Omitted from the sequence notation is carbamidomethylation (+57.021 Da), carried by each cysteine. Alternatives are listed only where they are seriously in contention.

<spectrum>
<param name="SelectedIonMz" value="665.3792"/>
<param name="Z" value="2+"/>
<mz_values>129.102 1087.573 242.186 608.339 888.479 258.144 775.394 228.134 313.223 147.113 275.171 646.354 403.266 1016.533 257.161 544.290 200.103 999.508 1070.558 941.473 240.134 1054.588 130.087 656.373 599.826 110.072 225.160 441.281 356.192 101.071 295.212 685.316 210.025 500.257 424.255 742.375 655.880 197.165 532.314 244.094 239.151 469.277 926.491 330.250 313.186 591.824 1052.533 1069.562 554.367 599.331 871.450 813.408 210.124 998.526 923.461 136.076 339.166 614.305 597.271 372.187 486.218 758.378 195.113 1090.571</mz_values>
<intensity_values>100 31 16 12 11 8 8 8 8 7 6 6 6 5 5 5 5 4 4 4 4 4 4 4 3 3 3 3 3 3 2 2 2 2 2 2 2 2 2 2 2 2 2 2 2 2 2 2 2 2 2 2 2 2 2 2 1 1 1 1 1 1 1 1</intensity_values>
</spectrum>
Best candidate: LKAQLENEKQK at M+1
Confidence: 99%
Molecular formula: C57H101N17O19
Organism: Mus musculus
Peak annotations:
| m/z | ion |
|---|---|
| 147.11 | y1 +K |
| 275.17 | y2 +Q |
| 403.27 | y3 +K |
| 532.31 | y4 +E |
| 646.35 | y5 +N |
| 775.39 | y6 +E |
| 888.48 | y7 +L |
| 1016.53 | y8 +Q |
| 1087.57 | y9 +A |
| 544.29 | y9^2 |
| 608.34 | y10^2 +K |
| 242.19 | b2 +LK |
| 313.22 | b3 +A |
| 441.28 | b4 +Q |
| 554.37 | b5 +L |
| 926.49 | b8 +ENE |
| 1054.59 | b9 +K |
| 591.82 | b10^2 +Q |
| 129.10 | y1-H2O |
| 130.09 | y1-NH3 |
| 257.16 | y2-H2O |
| 258.14 | y2-NH3 |
| 871.45 | y7-NH3 |
| 998.53 | y8-H2O |
| 999.51 | y8-NH3 |
| 500.26 | y8-NH3^2 |
| 1069.56 | y9-H2O |
| 599.33 | y10-H2O^2 |
| 599.83 | y10-NH3^2 |
| 225.16 | b2-NH3 |
| 295.21 | b3-H2O |
| 424.26 | b4-NH3 |
| 655.88 | precursor-H2O^2 |
| 656.37 | precursor-NH3^2 |
| 200.10 | internal-AQ |
| 244.09 | internal-EN |
| 313.19 | internal-AQL |
| 372.19 | internal-NEK |
| 486.22 | internal-LENE |
| 101.07 | imm. Q |
| 1070.56 | y9-H2O 13C |

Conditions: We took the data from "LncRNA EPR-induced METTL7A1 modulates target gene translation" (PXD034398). The sample was sourced from Mus musculus. Anti-FLAG immunoaffinity purification from lysates of NMuMG cells stably expressing FLAG-METTL7A1 or empty vector; proteins analysed by LC-MS/MS on a Q Exactive. The protease here was trypsin. Instrument = Q Exactive.